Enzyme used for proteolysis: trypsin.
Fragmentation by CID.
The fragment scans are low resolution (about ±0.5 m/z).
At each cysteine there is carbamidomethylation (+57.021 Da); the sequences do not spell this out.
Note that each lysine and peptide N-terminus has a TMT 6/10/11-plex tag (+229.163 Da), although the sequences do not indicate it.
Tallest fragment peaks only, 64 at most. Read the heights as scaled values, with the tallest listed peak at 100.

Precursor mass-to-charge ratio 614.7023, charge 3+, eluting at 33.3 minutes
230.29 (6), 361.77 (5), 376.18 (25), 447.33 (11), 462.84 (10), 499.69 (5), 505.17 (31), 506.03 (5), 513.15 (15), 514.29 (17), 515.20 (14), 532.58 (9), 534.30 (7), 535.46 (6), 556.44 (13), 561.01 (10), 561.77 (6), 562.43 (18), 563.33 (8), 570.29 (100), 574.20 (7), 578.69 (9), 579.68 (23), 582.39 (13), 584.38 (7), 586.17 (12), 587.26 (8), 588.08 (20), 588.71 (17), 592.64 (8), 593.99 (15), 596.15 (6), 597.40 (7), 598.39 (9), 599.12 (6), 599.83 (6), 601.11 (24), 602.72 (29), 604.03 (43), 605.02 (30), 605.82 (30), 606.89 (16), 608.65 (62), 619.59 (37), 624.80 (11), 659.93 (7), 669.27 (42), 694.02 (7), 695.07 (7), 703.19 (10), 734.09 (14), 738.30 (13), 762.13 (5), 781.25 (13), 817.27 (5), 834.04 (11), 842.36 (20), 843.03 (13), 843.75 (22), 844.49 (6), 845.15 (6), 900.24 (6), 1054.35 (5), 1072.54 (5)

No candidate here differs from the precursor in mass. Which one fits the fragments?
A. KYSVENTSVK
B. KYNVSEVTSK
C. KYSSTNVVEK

Candidate C, KYSSTNVVEK. The b and y ions that match come to 4 for A, 4 for B and 12 for C.

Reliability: 0.99
Interpreted peaks:
mz,ion
376.18,y1
505.17,y2
604.03,y3
703.19,y4
817.27,y5
462.84,b4²⁺
513.15,b5²⁺
570.29,b6²⁺
619.59,b7²⁺
669.27,b8²⁺
734.09,b9²⁺
586.17,y3-H2O
608.65,p-H2O³⁺
506.03,y2 13C